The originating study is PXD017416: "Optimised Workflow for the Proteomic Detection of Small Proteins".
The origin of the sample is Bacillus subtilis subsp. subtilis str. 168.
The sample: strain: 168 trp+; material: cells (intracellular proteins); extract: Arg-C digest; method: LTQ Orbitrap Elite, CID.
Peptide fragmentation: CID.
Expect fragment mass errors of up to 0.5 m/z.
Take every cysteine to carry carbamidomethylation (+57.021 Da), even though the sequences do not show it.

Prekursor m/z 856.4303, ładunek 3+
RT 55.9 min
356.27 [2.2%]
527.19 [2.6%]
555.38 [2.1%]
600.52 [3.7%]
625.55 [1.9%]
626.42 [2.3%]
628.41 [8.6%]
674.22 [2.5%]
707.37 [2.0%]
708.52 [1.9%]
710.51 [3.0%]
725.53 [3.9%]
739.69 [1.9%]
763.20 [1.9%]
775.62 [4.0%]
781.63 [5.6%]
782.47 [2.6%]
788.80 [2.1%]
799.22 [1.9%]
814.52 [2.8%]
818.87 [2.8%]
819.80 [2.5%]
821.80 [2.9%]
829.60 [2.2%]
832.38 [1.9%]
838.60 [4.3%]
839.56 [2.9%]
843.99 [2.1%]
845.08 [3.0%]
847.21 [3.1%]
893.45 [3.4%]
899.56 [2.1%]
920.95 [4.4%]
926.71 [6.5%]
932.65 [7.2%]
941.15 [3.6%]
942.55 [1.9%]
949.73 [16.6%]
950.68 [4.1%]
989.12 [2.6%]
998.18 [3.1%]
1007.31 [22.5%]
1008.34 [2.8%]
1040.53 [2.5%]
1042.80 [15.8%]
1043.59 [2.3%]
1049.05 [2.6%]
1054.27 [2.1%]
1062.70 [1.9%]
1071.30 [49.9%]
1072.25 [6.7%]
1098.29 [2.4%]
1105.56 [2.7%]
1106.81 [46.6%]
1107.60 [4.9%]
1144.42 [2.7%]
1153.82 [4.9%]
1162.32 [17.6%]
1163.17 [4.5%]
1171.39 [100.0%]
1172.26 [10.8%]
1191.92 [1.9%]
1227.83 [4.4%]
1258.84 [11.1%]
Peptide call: LIEAGADGMFTDFPEKASALLKNE
Reliability: near certain
Monoisotopic mass: 2566.2625 Da; Backbone bonds with an ion: 9 of 23; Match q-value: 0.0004; Protein's organism: Bacillus subtilis; Observed mass: 2566.269 Da; Residues whose order the peaks leave open: M9-K22, N23-E24
Marked peaks:
356.27	b3
555.38	b6
920.95	y16^2
949.73	y17^2
1007.31	y18^2
1042.80	y19^2
1071.30	y20^2
1106.81	y21^2
1153.82	b22^2
1162.32	y22-H2O^2
1171.39	y22^2
1227.83	y23^2